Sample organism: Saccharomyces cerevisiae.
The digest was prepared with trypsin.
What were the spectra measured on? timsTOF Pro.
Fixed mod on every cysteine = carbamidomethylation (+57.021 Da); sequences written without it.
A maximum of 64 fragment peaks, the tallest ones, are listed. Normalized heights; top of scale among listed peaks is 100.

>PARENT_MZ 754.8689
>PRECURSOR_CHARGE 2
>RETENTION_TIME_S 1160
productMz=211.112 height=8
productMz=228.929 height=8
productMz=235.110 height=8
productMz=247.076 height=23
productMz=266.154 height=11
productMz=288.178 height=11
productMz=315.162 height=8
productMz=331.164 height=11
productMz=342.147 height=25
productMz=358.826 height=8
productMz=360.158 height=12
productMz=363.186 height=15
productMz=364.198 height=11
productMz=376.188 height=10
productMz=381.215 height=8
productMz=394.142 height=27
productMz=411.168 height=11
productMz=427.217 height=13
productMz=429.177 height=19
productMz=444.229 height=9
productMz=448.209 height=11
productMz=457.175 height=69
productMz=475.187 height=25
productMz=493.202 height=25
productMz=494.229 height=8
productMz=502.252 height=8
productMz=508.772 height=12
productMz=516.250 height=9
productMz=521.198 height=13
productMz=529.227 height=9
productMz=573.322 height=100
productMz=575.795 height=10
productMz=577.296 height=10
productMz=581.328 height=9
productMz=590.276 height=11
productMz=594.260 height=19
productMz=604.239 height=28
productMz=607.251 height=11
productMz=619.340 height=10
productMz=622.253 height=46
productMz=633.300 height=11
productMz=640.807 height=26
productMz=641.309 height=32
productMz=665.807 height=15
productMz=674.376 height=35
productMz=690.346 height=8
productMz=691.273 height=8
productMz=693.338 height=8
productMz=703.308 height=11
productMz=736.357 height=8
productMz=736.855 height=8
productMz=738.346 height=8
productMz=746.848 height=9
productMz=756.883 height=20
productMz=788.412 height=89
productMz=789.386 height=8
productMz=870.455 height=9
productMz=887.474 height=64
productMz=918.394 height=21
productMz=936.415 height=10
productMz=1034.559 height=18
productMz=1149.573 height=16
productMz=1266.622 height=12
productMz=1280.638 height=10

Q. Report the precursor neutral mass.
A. 1507.723 Da, where the mass equals 2 times (m/z − 1.00728).

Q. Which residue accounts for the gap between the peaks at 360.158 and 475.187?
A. gap=115.029; residue=aspartate (D); residue mass=115.027

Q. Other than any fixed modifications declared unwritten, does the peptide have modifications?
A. The answer is no.

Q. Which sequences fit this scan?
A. EVMDFVNTPLTDK
Certainty: near certain

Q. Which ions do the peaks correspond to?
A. 363.186 is y3, 573.322 is y5, 674.376 is y6, 788.412 is y7, 887.474 is y8, 1034.559 is y9, 1149.573 is y10, 1280.638 is y11, 640.807 is y11(2+), 690.346 is y12(2+), 360.158 is b3, 475.187 is b4, 622.253 is b5, 936.415 is b8, 870.455 is y8-NH3, 508.772 is y9-H2O(2+), 342.147 is b3-H2O, 457.175 is b4-H2O, 604.239 is b5-H2O, 703.308 is b6-H2O, 918.394 is b8-H2O, 594.260 is a5, 247.076 is internal-MD, 394.142 is internal-MDF, 427.217 is internal-PLTD, 641.309 is y11(2+) isotope

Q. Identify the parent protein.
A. RNA polymerase-associated protein RTF1 (RTF1, P53064), residues 364 to 376.

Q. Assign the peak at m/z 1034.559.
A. m/z 1034.559 represents y9, namely the last 9 residues (FVNTPLTDK), charge 1+.

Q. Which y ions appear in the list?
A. y3, y5, y6, y7, y8, y9, y10, y11 and y12.

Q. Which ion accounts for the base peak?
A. The ion at m/z 573.322 is y5, corresponding to the last 5 residues (PLTDK), charge 1+.